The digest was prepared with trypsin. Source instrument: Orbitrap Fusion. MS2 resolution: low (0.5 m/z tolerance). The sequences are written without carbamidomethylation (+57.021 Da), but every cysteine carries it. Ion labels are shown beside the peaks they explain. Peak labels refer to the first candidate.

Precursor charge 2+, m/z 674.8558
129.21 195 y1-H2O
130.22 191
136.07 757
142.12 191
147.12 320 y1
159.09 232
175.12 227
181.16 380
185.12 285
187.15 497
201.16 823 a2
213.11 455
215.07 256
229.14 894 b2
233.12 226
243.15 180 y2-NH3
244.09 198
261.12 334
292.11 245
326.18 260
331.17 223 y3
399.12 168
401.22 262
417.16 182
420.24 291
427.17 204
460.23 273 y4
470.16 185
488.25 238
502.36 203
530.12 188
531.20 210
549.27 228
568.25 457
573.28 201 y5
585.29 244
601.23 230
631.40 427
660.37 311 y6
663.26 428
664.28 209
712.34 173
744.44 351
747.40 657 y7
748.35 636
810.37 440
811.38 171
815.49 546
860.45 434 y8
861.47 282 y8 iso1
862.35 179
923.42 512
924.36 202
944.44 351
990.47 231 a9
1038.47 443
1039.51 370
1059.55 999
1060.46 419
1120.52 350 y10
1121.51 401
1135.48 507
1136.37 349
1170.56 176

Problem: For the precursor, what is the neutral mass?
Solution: Result 1347.697 Da; calc: (m/z − 1.00728) × 2.

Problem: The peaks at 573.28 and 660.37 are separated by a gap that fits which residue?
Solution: Spacing 87.09 -> serine (S), residue mass 87.03.

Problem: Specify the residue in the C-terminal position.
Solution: Lysine (K)

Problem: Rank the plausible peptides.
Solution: VEMELSSIEAIK, almost certain, 99%

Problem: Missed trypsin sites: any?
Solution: No site was missed.

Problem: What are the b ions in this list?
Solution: b2.

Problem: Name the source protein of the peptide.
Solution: Transcriptional regulator, LysR family (Tery_2009, Q113R7), residues 228 to 239.